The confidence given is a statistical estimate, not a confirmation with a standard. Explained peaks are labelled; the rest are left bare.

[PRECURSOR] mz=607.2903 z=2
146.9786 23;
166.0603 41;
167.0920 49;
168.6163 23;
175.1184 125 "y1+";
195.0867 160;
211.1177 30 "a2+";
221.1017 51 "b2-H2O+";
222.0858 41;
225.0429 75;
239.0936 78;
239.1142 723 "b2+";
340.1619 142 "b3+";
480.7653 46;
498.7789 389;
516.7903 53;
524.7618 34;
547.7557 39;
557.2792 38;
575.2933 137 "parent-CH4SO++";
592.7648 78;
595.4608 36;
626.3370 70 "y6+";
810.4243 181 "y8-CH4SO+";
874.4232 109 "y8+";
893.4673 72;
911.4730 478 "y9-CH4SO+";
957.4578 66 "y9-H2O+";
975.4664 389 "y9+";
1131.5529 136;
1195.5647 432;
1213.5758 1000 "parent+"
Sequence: THTTM[+15.9949]SGVAHR
Match confidence: 0.90
Modifications: oxidation on M5
Chemical formula: C48H80N18O17S
Mass error: -0.7 ppm
Protein: Propionyl-CoA carboxylase beta chain, mitochondrial (PCCB, P05166)
Protein positions: 249-259
Order not shown by the fragments: T1-H2, T4-M5, S6-H10

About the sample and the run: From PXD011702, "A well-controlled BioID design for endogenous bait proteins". The sample is from Homo sapiens. Sample conditions: strain: HCT116; material: cells; treatment: doxorubicin and biotin; dose: doxorubicin 1 µM; biotin 50 µM; time: 24 h; medium: McCoy's 5A with dialyzed FBS; extract: streptavidin enrichment of biotinylated proteins. Enzyme: trypsin. Instrument of acquisition: Q Exactive. The peak lists were processed by MaxQuant, which moves fragments of known charge to their 1+ m/z.